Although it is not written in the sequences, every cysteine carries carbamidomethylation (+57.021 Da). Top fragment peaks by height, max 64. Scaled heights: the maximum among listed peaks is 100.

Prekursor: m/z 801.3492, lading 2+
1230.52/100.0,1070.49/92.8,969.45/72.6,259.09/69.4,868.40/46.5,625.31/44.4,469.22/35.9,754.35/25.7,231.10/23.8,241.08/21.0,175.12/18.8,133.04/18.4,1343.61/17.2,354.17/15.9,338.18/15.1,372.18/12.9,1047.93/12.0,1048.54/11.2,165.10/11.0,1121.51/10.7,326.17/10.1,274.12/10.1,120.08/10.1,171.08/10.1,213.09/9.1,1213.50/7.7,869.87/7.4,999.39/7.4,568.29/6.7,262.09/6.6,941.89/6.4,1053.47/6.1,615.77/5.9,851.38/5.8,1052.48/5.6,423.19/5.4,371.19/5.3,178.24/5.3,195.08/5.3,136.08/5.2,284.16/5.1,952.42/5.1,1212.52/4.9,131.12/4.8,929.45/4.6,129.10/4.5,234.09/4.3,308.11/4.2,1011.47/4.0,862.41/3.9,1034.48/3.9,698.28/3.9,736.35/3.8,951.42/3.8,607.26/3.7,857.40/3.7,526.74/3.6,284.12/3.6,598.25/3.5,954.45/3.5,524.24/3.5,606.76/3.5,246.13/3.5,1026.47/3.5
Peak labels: y(1) = 175.12; y(2) = 338.18; y(3) = 469.22; y(4) = 568.29; y(5) = 625.31; y(6) = 754.35; y(7) = 868.40; y(8) = 969.45; y(9) = 1070.49; y(10) = 1230.52; y(10)^2 = 615.77; y(11) = 1343.61; b(2) = 259.09; b(3) = 372.18; y(6)-18 = 736.35; y(7)-17 = 851.38; y(8)-17 = 952.42; y(9)-18 = 1052.48; y(9)-17 = 1053.47; y(9)-18^2 = 526.74; y(10)-18 = 1212.52; y(10)-17 = 1213.50; y(10)-18^2 = 606.76; y(10)-17^2 = 607.26; b(2)-18 = 241.08; b(3)-18 = 354.17; a(2) = 231.10; internal-CT-28 = 234.09; internal-IC-28 = 246.13; internal-CT = 262.09; internal-IC = 274.12; Imm-C(cam) = 133.04; Imm-Y = 136.08
Top hit: EEICTTNEGVMYR (confidence 99%)
Modified residues: only the fixed ones
Elemental formula: C65H104N18O25S2
Monoisotopic mass: 1600.6861 Da
Cleavages seen: 11 of 12
Taxon: Homo sapiens
Precursor neutral mass: 1600.684 Da
Residues whose order the peaks leave open: none

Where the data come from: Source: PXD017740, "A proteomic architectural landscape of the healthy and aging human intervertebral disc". Organism of origin: Homo sapiens. The sample: material: intervertebral disc; extract: 4M guanidine hydrochloride extract, tryptic peptides; fraction: high pH reversed-phase fraction 2. enzyme=trypsin. MS2 spectra: HCD, acquired on Orbitrap Fusion Lumos.